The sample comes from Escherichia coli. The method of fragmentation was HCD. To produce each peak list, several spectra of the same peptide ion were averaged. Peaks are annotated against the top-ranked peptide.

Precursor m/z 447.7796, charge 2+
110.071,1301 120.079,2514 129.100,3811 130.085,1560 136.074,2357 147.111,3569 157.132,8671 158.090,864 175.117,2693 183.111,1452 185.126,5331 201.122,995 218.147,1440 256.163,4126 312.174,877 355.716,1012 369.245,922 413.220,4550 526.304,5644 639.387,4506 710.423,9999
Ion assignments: {"y1": 175.12, "y2": 312.17, "y3": 413.22, "y4": 526.30, "y5": 639.39, "y6": 710.42, "y6^2+": 355.72, "b2": 185.13, "b3": 256.16, "b4": 369.25, "y1-17": 158.09, "a2": 157.13, "imm. H": 110.07}
Best hit: ALALITHR (confident)
Calculated mass: 893.5447 Da | Backbone bonds with an ion: 6 of 7 | Source protein: Elongation factor 4 (lepA, P60785) | Location: 494-501 | Species: Escherichia coli | Residues whose order the peaks leave open: A1-L2